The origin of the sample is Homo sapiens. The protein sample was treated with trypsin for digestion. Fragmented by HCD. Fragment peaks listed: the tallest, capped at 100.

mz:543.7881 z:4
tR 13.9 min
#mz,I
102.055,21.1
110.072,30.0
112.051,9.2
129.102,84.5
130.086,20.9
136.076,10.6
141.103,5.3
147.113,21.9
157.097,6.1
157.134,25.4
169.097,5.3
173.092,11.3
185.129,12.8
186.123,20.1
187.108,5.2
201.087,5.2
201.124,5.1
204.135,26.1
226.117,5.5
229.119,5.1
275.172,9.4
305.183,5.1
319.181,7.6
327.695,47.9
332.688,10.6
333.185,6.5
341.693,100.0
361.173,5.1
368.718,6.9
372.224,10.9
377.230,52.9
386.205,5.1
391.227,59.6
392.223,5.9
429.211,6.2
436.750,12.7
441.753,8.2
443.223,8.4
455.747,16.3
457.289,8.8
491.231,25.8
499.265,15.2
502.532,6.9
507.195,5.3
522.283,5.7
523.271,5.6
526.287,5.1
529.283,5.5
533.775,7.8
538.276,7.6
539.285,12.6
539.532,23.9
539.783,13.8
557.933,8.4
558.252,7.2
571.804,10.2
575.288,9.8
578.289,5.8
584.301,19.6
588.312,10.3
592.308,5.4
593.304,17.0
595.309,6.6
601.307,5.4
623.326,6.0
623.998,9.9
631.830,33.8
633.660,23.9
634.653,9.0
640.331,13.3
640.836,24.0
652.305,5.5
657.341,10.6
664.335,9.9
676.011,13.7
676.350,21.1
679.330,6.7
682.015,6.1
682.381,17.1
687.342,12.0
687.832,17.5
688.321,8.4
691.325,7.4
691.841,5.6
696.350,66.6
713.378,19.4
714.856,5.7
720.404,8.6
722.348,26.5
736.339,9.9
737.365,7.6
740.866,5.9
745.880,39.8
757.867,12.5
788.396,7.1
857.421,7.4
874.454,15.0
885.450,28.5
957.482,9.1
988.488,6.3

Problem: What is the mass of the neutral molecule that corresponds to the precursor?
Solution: A neutral mass of 2171.123 Da follows from (m/z − 1.00728) × 4.

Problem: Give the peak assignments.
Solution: y1 +K (147.113), y2 +G (204.135), y3 +A (275.172), y8 (874.454), y11++ +STL (588.312), y12++ +S (631.830), y13++ +E (696.350), y14++ +V (745.880), b5 (682.381), b5++ (341.693), b6++ +V (391.227), b7++ +E (455.747), b8++ +S (499.265), b8+++ (333.185), b10++ +ST (593.304), b15++ (885.450), b18+++ +QAG (676.011), y1-H2O (129.102), y1-NH3 (130.086), y2-H2O (186.123), y2-NH3 (187.108), y4-NH3 (386.205), y8-NH3 (857.421), y8-NH3++ (429.211), y13-H2O++ (687.342), y13-NH3++ (687.832), y14-NH3++ (737.365), b5-H2O++ (332.688), b9-H2O++ (533.775), b10-H2O++ (584.301), b11-H2O++ (640.836), p-H2O++++ (539.285), p-NH3++++ (539.532), int(LS) (201.124), int(VE) (229.119), imm. E (102.055), imm. H (110.072), imm. Y (136.076), p-NH3++++ M+1 (539.783), b18+++ M+1 (676.350)

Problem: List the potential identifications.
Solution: RKPYHVESSTLSNRNQAGK 0.99

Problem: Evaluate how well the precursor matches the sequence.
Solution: The m/z calculates to 543.7872, so the error is +1.7 ppm.